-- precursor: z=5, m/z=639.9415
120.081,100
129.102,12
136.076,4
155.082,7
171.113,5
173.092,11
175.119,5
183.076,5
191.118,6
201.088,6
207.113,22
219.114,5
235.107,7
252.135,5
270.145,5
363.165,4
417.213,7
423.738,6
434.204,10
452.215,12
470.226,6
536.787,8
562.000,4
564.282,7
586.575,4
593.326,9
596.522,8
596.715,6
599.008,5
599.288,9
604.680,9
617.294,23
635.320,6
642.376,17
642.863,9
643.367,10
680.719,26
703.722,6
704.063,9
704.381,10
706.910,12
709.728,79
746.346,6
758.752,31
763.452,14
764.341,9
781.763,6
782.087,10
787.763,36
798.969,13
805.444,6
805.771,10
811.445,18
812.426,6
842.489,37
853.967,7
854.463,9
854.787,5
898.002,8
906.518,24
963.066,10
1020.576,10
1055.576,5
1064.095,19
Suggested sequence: EAPTAFFASFSDLQSALKVLPENSKWRR
Estimated confidence: 0.99
Modified residues: none
Elemental formula: C146H223N39O42
Calculated mass: 3194.6513 Da
Error: +6.2 ppm
Intensity explained: 80%
Backbone bonds with an ion: 19 of 27
Order not shown by the fragments: E1-A2, P3-A5, P21-E22, N23-R27
Fragment matches:
120.081,100 imm F
129.102,12 unknown
136.076,4 unknown
155.082,7 unknown
171.113,5 unknown
173.092,11 a2+
175.119,5 y1+
183.076,5 b2-H2O+
191.118,6 internal AF-CO
201.088,6 b2+
207.113,22 internal SF-CO
219.114,5 internal AF
235.107,7 internal SF
252.135,5 unknown
270.145,5 a3+
363.165,4 unknown
417.213,7 internal PTAF
423.738,6 y6++
434.204,10 unknown
452.215,12 b5-H2O+
470.226,6 b5+
536.787,8 y8++
562.000,4 y14+++
564.282,7 internal PTAFF
586.575,4 unknown
593.326,9 y9++
596.522,8 unknown
596.715,6 unknown
599.008,5 unknown
599.288,9 b6-H2O+
604.680,9 y15+++
617.294,23 b6+
635.320,6 internal PTAFFA
642.376,17 y16+++
642.863,9 y10++
643.367,10 y10++ 13C
680.719,26 y17+++
703.722,6 unknown
704.063,9 unknown
704.381,10 unknown
706.910,12 y11++
709.728,79 y18+++
746.346,6 b7-H2O+
758.752,31 y19+++
763.452,14 y12++
764.341,9 unknown
781.763,6 unknown
782.087,10 unknown
787.763,36 y20+++
798.969,13 y13++
805.444,6 unknown
805.771,10 unknown
811.445,18 y21+++
812.426,6 unknown
842.489,37 y14++
853.967,7 unknown
854.463,9 unknown
854.787,5 unknown
898.002,8 y15-NH3++
906.518,24 y15++
963.066,10 y16++
1020.576,10 y17++
1055.576,5 y18-NH3++
1064.095,19 y18++

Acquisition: The sample material stems from Akkermansia muciniphila ATCC BAA-835. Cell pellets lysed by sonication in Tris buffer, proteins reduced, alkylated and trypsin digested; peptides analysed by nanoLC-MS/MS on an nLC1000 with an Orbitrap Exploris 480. Sample details: strain: MucT (ATCC BAA-835); material: cells; medium: basal medium; treatment: vehicle control; time: 12 h. The digestion used trypsin. Spectra were acquired by HCD fragmentation; the instrument was Orbitrap Exploris 480.